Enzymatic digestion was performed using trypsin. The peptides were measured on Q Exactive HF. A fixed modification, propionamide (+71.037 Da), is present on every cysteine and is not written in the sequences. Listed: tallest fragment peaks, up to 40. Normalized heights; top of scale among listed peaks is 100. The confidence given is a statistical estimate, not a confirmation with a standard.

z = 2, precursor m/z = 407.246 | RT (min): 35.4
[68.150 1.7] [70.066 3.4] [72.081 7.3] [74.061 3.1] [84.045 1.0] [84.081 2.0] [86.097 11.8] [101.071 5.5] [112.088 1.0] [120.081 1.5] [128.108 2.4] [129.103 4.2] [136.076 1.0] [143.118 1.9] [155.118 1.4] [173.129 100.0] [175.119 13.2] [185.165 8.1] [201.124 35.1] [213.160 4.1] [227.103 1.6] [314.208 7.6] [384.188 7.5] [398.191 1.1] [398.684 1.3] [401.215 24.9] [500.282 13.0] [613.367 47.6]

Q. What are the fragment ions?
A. 175.119 y1 +R, 401.215 y3 +PE, 500.282 y4 +V, 613.367 y5 +L, 201.124 b2 +TV, 314.208 b3 +L, 384.188 y3-NH3, 74.061 a1, 173.129 a2, 185.165 int VL-CO, 213.160 int VL, 227.103 int PE, 70.066 imm P, 72.081 imm V, 84.045 imm E-H2O, 86.097 imm L/I, 112.088 imm R-NH3

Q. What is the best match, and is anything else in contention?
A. {"TVLVPER": 0.95}

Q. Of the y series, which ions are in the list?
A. y1, y3, y4 and y5.

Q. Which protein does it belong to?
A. Sideroflexin-2 (SFXN2, Q5EA43), residues 35 to 41; it is shared, with other genes numbering 1.